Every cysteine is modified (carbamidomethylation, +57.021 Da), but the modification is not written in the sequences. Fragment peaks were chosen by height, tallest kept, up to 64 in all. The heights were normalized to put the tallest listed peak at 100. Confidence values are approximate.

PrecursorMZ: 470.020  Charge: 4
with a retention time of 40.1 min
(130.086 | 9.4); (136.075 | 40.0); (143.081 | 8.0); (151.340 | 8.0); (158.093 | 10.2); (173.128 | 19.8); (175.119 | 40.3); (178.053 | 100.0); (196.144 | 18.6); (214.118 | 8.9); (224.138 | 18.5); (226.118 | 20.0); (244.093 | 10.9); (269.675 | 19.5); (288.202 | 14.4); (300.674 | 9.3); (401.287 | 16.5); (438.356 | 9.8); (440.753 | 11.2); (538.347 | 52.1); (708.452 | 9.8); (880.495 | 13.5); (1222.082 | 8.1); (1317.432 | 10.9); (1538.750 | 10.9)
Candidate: QLLANKETVGDAVHLLR - 90%
Modified residues: none
Elemental formula: C82H141N25O25
Theoretical neutral mass: 1876.0530 Da
Share of listed intensity explained: 43%
Bond coverage: 6 of 16
Precursor neutral mass: 1876.051 Da
Peak labels:
- 158.09: y1-NH3
- 175.12: y1
- 224.14: b2-H2O
- 244.09: internal GDA
- 269.68: y4²⁺
- 288.20: y2
- 401.29: y3
- 440.75: y8²⁺
- 538.35: y4
- 708.45: y6
- 880.50: y8

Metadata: Material from Xenopus laevis was analysed. Formaldehyde cross-linked oocyte lysate, Sephacryl S400 size-exclusion, immunoprecipitation of void fractions, tryptic digestion, C18 Sep-Pak desalting; 90 min reversed-phase C18 gradient on Agilent 1200 HPLC with Q Exactive Plus. Conditions of this sample: material: oocyte lysate, cross-linked, size-exclusion void-volume fractions; time: stage II oocyte. The proteins had been digested by trypsin.